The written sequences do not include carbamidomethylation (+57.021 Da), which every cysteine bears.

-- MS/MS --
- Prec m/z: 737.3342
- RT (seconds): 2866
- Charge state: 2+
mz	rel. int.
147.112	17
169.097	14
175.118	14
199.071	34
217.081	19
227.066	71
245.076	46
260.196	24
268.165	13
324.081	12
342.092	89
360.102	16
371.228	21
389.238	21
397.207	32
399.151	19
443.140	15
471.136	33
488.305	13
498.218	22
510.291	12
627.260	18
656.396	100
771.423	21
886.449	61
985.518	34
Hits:
1) [Acetyl]-SDDEVDDPAVELK (near certain)
Modified residues: acetylation on the N-terminus
Theoretical neutral mass: 1472.6518 Da
Share of listed intensity explained: 85%
Backbone bonds with an ion: 10 of 12
Precursor neutral mass: 1472.654 Da
Stretches of unproven order: S1-D2, P8-A9
Matched peaks: 147.112 [y1], 169.097 [internal PA], 217.081 [a2], 227.066 [b2-H2O], 245.076 [b2], 260.196 [y2], 268.165 [internal PAV], 342.092 [b3-H2O], 360.102 [b3], 371.228 [y3-H2O], 389.238 [y3], 397.207 [internal PAVE], 399.151 [internal DDPA], 471.136 [b4-H2O], 488.305 [y4], 510.291 [internal PAVEL], 656.396 [y6], 771.423 [y7], 886.449 [y8], 985.518 [y9]

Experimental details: The sample derives from Homo sapiens. Sample details: clinical group: histologically normal; time: adult; material: testis; extract: SDS-PAGE gel protein fractionation; method: gel fractionation, LTQ Orbitrap Elite; fraction: 03. Protein digestion was performed with trypsin. MS/MS fragmentation: HCD.